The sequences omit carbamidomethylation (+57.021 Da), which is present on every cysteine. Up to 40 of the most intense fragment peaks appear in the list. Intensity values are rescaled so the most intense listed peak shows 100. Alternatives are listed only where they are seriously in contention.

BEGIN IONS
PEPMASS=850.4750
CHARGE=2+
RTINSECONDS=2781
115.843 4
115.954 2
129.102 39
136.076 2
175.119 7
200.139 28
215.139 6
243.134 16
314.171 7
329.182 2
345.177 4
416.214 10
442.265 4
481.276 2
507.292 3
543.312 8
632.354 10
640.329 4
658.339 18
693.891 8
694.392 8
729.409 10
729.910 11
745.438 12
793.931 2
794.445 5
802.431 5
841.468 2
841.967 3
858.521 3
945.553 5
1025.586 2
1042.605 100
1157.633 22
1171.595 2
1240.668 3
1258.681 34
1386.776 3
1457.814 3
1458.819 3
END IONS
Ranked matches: {"LEAKTDPSILGGMIVR": "99%"}
Modified residues: none
Molecular formula: C74H130N20O23S
Bond coverage: 11 of 15
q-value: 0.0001
Taxon: Homo sapiens
Observed mass: 1698.935 Da
Fragment annotation:
m/z 175.119: y1
m/z 632.354: y6
m/z 745.438: y7
m/z 858.521: y8
m/z 945.553: y9
m/z 1042.605: y10
m/z 1157.633: y11
m/z 1258.681: y12
m/z 1386.776: y13
m/z 693.891: y13^2
m/z 1457.814: y14
m/z 729.409: y14^2
m/z 793.931: y15^2
m/z 243.134: b2
m/z 314.171: b3
m/z 442.265: b4
m/z 543.312: b5
m/z 658.339: b6
m/z 1025.586: y10-NH3
m/z 1240.668: y12-H2O
m/z 640.329: b6-H2O
m/z 215.139: a2
m/z 841.468: prec-H2O^2
m/z 841.967: prec-NH3^2
m/z 200.139: int(AK)
m/z 329.182: int(EAK)
m/z 345.177: int(KTD)
m/z 416.214: int(AKTD)
m/z 694.392: y13^2 13C
m/z 729.910: y14^2 13C
m/z 1458.819: y14 13C

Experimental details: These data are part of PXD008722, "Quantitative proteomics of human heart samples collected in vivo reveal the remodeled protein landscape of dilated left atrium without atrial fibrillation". Source organism: Homo sapiens. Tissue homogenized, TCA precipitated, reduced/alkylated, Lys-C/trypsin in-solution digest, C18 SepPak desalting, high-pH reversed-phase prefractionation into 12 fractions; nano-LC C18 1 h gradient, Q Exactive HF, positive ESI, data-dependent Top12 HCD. Conditions of this sample: material: right atrium biopsy; clinical group: mitral valve regurgitation; fraction: 2. The proteins were cleaved with trypsin. Precursor fragmentation: HCD.